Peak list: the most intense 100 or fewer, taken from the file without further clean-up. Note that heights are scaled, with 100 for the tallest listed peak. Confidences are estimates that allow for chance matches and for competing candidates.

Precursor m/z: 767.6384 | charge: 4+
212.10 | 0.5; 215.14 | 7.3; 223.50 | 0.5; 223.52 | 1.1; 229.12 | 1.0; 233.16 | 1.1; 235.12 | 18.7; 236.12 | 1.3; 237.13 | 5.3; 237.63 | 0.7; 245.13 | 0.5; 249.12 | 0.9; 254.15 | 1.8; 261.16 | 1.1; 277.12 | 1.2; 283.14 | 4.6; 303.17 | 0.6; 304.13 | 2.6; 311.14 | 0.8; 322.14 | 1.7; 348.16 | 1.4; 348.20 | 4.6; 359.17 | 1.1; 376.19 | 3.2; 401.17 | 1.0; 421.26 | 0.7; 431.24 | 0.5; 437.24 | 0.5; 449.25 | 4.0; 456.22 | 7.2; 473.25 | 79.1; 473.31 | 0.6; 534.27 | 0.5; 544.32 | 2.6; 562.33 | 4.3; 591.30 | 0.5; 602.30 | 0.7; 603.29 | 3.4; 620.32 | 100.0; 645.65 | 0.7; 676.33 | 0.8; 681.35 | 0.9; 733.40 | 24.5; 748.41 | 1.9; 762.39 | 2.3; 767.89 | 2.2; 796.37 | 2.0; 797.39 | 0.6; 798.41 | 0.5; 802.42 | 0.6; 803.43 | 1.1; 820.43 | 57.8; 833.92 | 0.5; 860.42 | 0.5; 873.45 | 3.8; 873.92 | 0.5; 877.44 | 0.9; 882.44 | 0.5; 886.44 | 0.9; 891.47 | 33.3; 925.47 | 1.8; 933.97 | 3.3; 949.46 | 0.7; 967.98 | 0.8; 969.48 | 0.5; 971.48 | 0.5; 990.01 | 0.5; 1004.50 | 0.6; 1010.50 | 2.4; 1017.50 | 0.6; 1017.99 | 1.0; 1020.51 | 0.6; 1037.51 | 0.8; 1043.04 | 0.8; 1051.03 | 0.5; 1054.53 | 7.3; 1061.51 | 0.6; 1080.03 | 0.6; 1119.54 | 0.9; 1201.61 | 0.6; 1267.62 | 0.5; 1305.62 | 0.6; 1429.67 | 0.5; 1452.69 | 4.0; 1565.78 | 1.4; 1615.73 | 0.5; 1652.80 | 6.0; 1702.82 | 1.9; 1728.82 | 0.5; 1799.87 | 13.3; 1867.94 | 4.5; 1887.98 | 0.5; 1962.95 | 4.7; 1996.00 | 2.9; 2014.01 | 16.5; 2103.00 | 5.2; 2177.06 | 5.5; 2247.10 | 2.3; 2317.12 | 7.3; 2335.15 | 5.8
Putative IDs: {"ITPHLWFDKEAKEAAEFYASIFPNSR": "confident"}
Formula: C144H207N35O40
Theoretical neutral mass: 3066.5240 Da
Intensity explained: 85%
Bonds covered: 14 of 25
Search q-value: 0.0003
Source protein: 3-demethylubiquinone-9 3-methyltransferase (NVIE_028870, A0A060HVT4)
Location: 9-34
Taxon: Nitrososphaera viennensis
Measured neutral mass: 3066.524 Da
Matched peaks: [(212.10, "internal-PN"), (215.14, "b(2)"), (233.16, "internal-IF-28"), (235.12, "internal-PH"), (236.12, "internal-PH iso1"), (237.13, "y(4)(2+)"), (237.63, "y(4)(2+) iso1"), (245.13, "y(2)-17"), (249.12, "internal-EF-28"), (261.16, "internal-IF"), (277.12, "internal-EF"), (304.13, "internal-YAS-18"), (322.14, "internal-YAS"), (348.16, "internal-AEF"), (348.20, "internal-PHL"), (359.17, "y(3)-17"), (376.19, "y(3)"), (401.17, "internal-EAAE"), (421.26, "a(4)"), (431.24, "b(4)-18"), (437.24, "y(8)-18(2+)"), (449.25, "b(4)"), (456.22, "y(4)-17"), (473.25, "y(4)"), (544.32, "b(5)-18"), (562.33, "b(5)"), (602.30, "y(5)-18"), (603.29, "y(5)-17"), (620.32, "y(5)"), (681.35, "internal-PHLWF"), (733.40, "y(6)"), (748.41, "b(6)"), (796.37, "internal-PHLWFD"), (798.41, "b(13)(2+)"), (802.42, "y(7)-18"), (820.43, "y(7)"), (873.45, "y(8)-18"), (891.47, "y(8)"), (933.97, "b(16)(2+)"), (1010.50, "b(8)"), (1020.51, "y(18)-18(2+)"), (1037.51, "y(9)-17"), (1054.53, "y(9)"), (1080.03, "b(18)-18(2+)"), (1201.61, "y(10)"), (1996.00, "b(17)-18"), (2014.01, "b(17)"), (2177.06, "b(18)"), (2317.12, "b(20)-18"), (2335.15, "b(20)")]

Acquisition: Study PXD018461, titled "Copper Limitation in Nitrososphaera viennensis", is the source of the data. The analysed material came from Nitrososphaera viennensis EN76. Conditions of this sample: strain: EN76; material: cells; treatment: copper limitation (TETA chelator); time: 13 days; extract: TRIzol protein extract. Protein digestion was performed with trypsin. Spectra were acquired on Q Exactive Plus. Note that fragments of known charge are reported as if singly charged.